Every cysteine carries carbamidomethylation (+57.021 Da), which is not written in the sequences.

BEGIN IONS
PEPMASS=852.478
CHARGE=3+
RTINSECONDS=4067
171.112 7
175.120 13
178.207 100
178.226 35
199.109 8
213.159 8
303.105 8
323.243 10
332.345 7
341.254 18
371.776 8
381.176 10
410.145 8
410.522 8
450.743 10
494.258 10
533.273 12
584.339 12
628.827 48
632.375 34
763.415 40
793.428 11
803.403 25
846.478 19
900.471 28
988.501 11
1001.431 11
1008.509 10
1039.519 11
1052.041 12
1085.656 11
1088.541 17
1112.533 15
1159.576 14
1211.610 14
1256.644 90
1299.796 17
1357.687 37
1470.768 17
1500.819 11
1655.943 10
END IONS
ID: KLVLSSEKTVLTPATSHMGSVTIR
Conf.: 0.90
PTMs: none
Chemical formula: C111H195N31O35S
Cleavages seen: 11 of 23
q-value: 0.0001
Order not shown by the fragments: K1-V3, L4-V10, G19-I23
Assignments:
1256.644 → y12
628.827 → y12^2+
763.415 → y7
1357.687 → y13
632.375 → y6
900.471 → y8
846.478 → parent-H2O^3+
341.254 → b3
1470.768 → y14
1088.541 → y10
1299.796 → b12
1159.576 → y11
175.120 → y1
1085.656 → b10
323.243 → b3-H2O
1655.943 → b16
450.743 → y8^2+
494.258 → y9^2+
199.109 → int TP
213.159 → int LV
171.112 → int TP-CO

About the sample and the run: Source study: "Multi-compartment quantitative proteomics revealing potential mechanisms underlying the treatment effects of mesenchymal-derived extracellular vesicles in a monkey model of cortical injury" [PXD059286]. Sample source (organism): Macaca mulatta. Experimental condition: material: depleted plasma; health: cortical injury of primary motor cortex; time: 14 days after injury (before second infusion). Protein digestion was performed with trypsin. Fragmentation: HCD; instrument: Orbitrap Fusion Lumos.